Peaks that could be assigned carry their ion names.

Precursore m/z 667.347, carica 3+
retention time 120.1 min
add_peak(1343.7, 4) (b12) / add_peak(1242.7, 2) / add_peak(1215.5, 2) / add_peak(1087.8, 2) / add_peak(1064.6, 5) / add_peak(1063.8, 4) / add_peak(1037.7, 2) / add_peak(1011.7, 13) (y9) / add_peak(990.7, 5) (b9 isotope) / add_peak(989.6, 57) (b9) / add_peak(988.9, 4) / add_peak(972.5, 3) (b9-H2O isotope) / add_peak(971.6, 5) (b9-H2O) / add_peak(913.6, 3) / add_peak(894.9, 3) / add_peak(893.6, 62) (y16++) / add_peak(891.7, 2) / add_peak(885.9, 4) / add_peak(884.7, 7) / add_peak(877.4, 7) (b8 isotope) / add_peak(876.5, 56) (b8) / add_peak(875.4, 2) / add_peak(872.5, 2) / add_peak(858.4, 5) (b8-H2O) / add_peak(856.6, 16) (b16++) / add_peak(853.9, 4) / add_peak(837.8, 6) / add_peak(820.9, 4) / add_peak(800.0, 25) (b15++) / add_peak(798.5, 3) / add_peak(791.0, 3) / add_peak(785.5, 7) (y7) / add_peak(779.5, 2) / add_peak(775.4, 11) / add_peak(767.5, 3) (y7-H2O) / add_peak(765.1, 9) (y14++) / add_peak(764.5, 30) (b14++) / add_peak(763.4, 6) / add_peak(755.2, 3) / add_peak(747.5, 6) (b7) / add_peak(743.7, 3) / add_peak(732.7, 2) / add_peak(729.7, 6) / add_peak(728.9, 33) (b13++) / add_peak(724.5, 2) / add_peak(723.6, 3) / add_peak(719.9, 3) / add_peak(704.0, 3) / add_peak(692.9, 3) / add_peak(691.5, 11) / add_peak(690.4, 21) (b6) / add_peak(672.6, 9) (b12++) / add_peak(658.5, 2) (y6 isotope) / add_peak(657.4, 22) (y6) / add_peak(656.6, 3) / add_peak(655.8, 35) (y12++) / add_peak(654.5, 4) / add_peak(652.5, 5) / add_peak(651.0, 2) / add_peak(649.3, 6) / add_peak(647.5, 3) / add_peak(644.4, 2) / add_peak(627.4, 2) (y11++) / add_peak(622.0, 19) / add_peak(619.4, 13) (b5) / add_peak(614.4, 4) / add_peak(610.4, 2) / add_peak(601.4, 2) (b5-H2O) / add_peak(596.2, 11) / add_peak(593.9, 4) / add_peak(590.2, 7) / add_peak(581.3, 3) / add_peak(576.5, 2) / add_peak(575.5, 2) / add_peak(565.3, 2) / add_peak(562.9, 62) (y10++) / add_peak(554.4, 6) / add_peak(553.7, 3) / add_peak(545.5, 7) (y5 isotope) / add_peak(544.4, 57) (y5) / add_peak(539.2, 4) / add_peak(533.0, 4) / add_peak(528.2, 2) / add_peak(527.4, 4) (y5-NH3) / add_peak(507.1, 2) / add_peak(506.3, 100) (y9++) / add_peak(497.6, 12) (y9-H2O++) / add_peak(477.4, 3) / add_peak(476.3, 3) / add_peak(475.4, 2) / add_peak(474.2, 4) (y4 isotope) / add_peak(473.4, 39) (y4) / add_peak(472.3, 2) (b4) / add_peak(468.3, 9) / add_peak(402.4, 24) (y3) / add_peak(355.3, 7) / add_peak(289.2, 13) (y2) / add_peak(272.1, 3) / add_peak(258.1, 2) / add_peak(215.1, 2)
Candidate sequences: {"ITPC(cam)FAGELPEQLAALNR": 0.99}
Modified residues: carbamidomethylation on C4
Chemical formula: C88H142N24O27S
Monoisotopic mass: 1999.0197 Da
Share of listed intensity explained: 75%
Bond coverage: 13 of 17
Source protein: Alpha-galactosidase (melA, O34645)
Location: 356-373
Precursor neutral mass: 1999.019 Da

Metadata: Sample from Bacillus subtilis subsp. subtilis str. 168. Digestion protease: trypsin. Ion dissociation was performed by CID. Fragment tolerance: 0.5 m/z.